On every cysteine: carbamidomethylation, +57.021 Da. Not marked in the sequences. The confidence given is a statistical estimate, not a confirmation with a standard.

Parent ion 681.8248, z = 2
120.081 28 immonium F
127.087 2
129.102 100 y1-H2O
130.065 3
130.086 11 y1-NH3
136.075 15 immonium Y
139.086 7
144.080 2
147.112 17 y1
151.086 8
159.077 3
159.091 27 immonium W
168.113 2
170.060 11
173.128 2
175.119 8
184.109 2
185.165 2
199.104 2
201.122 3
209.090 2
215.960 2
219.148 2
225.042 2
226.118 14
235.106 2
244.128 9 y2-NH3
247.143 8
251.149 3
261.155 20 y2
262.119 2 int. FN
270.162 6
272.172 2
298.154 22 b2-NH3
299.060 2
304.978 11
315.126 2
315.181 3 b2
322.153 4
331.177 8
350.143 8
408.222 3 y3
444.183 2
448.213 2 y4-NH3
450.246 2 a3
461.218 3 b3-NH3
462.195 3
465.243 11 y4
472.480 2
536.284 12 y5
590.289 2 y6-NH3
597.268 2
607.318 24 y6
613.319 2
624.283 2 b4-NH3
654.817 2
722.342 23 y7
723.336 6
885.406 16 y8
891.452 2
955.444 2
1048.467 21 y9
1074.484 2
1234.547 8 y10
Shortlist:
* KWYYN(deam)AAGFNK | almost certain, 99%
Mods: deamidation on N5; Calculated monoisotopic mass: 1361.6404 Da; Precursor mass error: -4.0 ppm; Backbone bonds with an ion: 10 of 10; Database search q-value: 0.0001; Organism: Mus musculus; Neutral mass: 1361.635 Da

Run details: In terms of species, the sample is from Mus musculus. The sample: material: male germ cells; fraction: fraction 4. Enzyme: trypsin. Spectra were recorded on Q Exactive HF using HCD fragmentation.